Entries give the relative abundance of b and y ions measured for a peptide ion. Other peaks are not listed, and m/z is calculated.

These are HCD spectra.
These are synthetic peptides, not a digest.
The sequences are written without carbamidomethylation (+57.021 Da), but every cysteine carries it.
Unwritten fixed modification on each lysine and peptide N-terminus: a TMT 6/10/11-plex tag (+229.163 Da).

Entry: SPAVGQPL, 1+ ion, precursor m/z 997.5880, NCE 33
132.102	20	y_1
229.155	190	y_2
317.202	579	b_1
414.255	20	b_2
485.292	539	b_3
513.303	10	y_5
584.361	609	b_4
641.382	460	b_5
681.393	220	y_7
769.441	999	b_6
866.493	10	b_7

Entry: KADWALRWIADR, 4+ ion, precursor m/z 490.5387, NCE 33
175.119	709	y_1
290.146	30	y_2
294.218	90	b_1++
329.736	20	b_2++
330.677	10	y_5++
361.183	180	y_3
387.250	949	b_3++
433.936	340	b_7+++
474.267	160	y_4
480.289	270	b_4++
495.963	60	b_8+++
500.788	30	y_8++
515.808	470	b_5++
533.657	90	b_9+++
557.336	120	b_10+++
572.350	170	b_6++
593.828	699	y_9++
595.679	999	b_11+++
651.341	30	y_10++
660.346	270	y_5
686.860	80	y_11++
816.448	50	y_6

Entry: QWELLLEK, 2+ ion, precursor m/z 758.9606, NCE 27
358.229	999	b_1
376.276	849	y_1
505.318	509	y_2
544.308	340	b_2
618.402	559	y_3
673.351	559	b_3
731.486	679	y_4
786.435	480	b_4
844.570	350	y_5
899.519	430	b_5
973.613	250	y_6
1012.603	270	b_6
1141.646	330	b_7
1159.692	509	y_7

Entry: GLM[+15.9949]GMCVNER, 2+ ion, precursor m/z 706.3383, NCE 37
175.119	999	y_1
287.192	420	b_1
304.162	160	y_2
400.276	320	b_2
418.204	80	y_3
517.273	110	y_4
547.311	40	b_3
604.333	150	b_4
677.304	100	y_5
735.373	140	b_5
808.344	60	y_6
865.365	390	y_7
895.404	100	b_6
994.472	20	b_7
1012.401	20	y_8
1108.515	20	b_8

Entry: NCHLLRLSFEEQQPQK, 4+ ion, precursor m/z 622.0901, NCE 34
252.671	20	y_2++
301.197	470	y_3++
321.155	50	b_3++
344.213	10	b_1
376.276	310	y_1
377.697	40	b_4++
457.590	10	b_9+++
500.605	110	b_10+++
504.244	20	b_2
504.334	170	y_2
512.290	30	b_6++
543.619	200	b_11+++
568.832	20	b_7++
586.305	120	b_12+++
601.387	999	y_3
612.348	70	b_8++
628.991	40	b_13+++
641.303	30	b_3
685.882	110	b_9++
729.446	20	y_4
750.403	370	b_10++
814.924	440	b_11++
866.483	10	y_12++
878.954	250	b_12++
942.983	120	b_13++

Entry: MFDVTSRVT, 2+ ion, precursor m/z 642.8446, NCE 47
120.066	30	y_1
219.134	20	y_2
361.211	220	b_1
375.235	20	y_3
462.267	70	y_4
508.279	110	b_2
533.781	20	b_7++
563.315	20	y_5
623.306	999	b_3
662.383	130	y_6
722.374	170	b_4
777.410	30	y_7
823.422	70	b_5
910.454	40	b_6
1066.555	20	b_7

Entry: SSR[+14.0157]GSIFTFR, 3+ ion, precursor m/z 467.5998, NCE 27
175.119	779	y_1
285.655	60	y_4++
287.679	210	b_3++
316.190	100	b_4++
317.202	20	b_1
322.187	70	y_2
342.197	40	y_5++
359.706	50	b_5++
404.234	70	b_2
416.248	140	b_6++
423.235	150	y_3
489.782	390	b_7++
540.306	999	b_8++
542.799	30	y_9++
570.303	350	y_4
613.840	559	b_9++
683.388	90	y_5
770.420	60	y_6
827.441	110	y_7
1079.605	20	b_8

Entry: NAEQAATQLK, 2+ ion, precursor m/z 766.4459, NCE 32
344.213	599	b_1
376.276	999	y_1
415.250	460	b_2
489.360	420	y_2
544.293	639	b_3
617.418	240	y_3
672.351	400	b_4
718.466	400	y_4
743.389	509	b_5
789.503	400	y_5
814.426	559	b_6
860.540	490	y_6
915.473	300	b_7
988.599	390	y_7
1043.532	310	b_8
1117.641	220	y_8
1156.616	360	b_9
1188.679	340	y_9

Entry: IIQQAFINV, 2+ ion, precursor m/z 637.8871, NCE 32
118.086	20	y_1
232.129	390	y_2
343.254	100	b_1
345.213	70	y_3
456.338	150	b_2
492.282	20	y_4
584.397	230	b_3
712.456	320	b_4
783.493	999	b_5
930.561	899	b_6
1043.645	260	b_7
1157.688	30	b_8

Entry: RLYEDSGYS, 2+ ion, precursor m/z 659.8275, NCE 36
106.050	60	y_1
269.113	80	y_2
386.271	60	b_1
396.234	140	b_4++
453.748	999	b_5++
497.264	190	b_6++
525.775	340	b_7++
607.306	170	b_8++
662.419	40	b_3
791.461	80	b_4
906.488	240	b_5
993.520	100	b_6
1050.542	480	b_7

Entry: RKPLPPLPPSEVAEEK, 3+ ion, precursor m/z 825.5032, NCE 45
372.268	160	b_2++
376.276	999	y_1
386.271	410	b_1
420.795	140	b_3++
477.337	509	b_4++
505.318	519	y_2
525.863	609	b_5++
574.389	460	b_6++
607.827	160	y_9++
630.931	70	b_7++
634.361	500	y_3
705.398	819	y_4
743.529	80	b_2
804.466	290	y_5
836.022	50	b_11++
840.582	60	b_3
933.509	170	y_6
953.666	160	b_4
1020.541	280	y_7
1117.594	340	y_8
1147.772	120	b_6
1214.647	240	y_9
1260.856	100	b_7